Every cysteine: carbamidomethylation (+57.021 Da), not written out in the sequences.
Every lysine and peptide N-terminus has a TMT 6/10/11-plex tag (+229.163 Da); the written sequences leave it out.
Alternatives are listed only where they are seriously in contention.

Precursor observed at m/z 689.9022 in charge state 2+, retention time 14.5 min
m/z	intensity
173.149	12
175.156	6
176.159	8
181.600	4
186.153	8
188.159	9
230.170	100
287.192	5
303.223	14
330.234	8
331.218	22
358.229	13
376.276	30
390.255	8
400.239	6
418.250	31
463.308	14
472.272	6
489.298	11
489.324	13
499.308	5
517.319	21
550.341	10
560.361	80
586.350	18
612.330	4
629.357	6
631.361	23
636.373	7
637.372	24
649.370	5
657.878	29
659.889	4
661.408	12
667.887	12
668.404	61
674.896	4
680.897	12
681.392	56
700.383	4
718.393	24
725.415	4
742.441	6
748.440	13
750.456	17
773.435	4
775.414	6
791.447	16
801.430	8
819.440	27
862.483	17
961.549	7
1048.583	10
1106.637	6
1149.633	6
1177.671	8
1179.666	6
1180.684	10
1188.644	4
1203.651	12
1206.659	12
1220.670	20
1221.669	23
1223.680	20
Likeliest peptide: TSVNSTPSK (99%)
Mods: only the fixed ones
Chemical formula: C53[13C]8H105N13[15N]2O20
Precursor mass error: +2.1 ppm
Bonds covered: 8 of 8
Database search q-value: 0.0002
Protein's organism: Rattus norvegicus
Order taken from the database: none
Matched peaks:
173.149	12	unknown
175.156	6	unknown
176.159	8	unknown
181.600	4	unknown
186.153	8	unknown
188.159	9	unknown
230.170	100	cleaved tag
287.192	5	unknown
303.223	14	a1
330.234	8	unknown
331.218	22	b1
358.229	13	unknown
376.276	30	y1
390.255	8	a2
400.239	6	b2-H2O
418.250	31	b2
463.308	14	y2
472.272	6	y7-H2O 2+
489.298	11	unknown
489.324	13	a3
499.308	5	b3-H2O
517.319	21	b3
550.341	10	unknown
560.361	80	y3
586.350	18	unknown
612.330	4	unknown
629.357	6	unknown
631.361	23	b4
636.373	7	unknown
637.372	24	unknown
649.370	5	unknown
657.878	29	unknown
659.889	4	unknown
661.408	12	y4
667.887	12	unknown
668.404	61	unknown
674.896	4	unknown
680.897	12	parent-H2O 2+
681.392	56	parent-NH3 2+
700.383	4	b5-H2O
718.393	24	b5
725.415	4	unknown
742.441	6	unknown
748.440	13	y5
750.456	17	unknown
773.435	4	unknown
775.414	6	unknown
791.447	16	a6
801.430	8	b6-H2O
819.440	27	b6
862.483	17	y6
961.549	7	y7
1048.583	10	y8
1106.637	6	unknown
1149.633	6	unknown
1177.671	8	unknown
1179.666	6	unknown
1180.684	10	unknown
1188.644	4	unknown
1203.651	12	unknown
1206.659	12	unknown
1220.670	20	unknown
1221.669	23	unknown
1223.680	20	unknown

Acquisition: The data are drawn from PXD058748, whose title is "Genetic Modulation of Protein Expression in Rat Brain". Sample: Rattus norvegicus. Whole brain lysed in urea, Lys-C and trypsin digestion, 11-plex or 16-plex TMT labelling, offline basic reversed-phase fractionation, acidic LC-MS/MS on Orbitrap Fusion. Experimental condition: material: whole brain. Protease for the digest: trypsin. How were the spectra acquired? On Orbitrap Fusion, using HCD.